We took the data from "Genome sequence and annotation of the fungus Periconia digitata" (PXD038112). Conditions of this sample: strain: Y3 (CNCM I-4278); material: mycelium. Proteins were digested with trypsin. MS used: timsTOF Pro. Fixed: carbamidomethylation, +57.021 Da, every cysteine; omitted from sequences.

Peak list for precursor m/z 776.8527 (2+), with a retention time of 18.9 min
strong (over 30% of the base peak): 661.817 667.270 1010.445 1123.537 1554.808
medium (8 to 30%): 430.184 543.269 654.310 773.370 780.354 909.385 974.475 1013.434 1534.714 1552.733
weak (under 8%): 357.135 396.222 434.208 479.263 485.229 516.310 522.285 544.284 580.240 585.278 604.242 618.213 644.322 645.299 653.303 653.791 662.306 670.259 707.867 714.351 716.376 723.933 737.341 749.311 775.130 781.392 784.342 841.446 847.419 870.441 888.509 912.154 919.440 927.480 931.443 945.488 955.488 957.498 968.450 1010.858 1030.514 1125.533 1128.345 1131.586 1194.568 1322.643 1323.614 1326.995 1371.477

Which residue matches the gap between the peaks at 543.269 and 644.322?
The gap comes to 101.053. The residue that fits is threonine (T), residue mass 101.048.

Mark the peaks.
- 543.269: b5
- 580.240: y5
- 644.322: b6
- 653.303: y12-NH3^2
- 661.817: y12^2
- 667.270: y6
- 773.370: b7
- 780.354: y7
- 909.385: y8
- 955.488: b9-H2O
- 1010.445: y9
- 1123.537: y10
- 1194.568: y11
- 1322.643: y12

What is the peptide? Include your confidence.
TEQAITELSASCDK
Confidence: almost certain, 99%

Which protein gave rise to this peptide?
BHLH domain-containing protein (PDIGIT_LOCUS4162, A0A9W4U7X9), residues 244 to 257.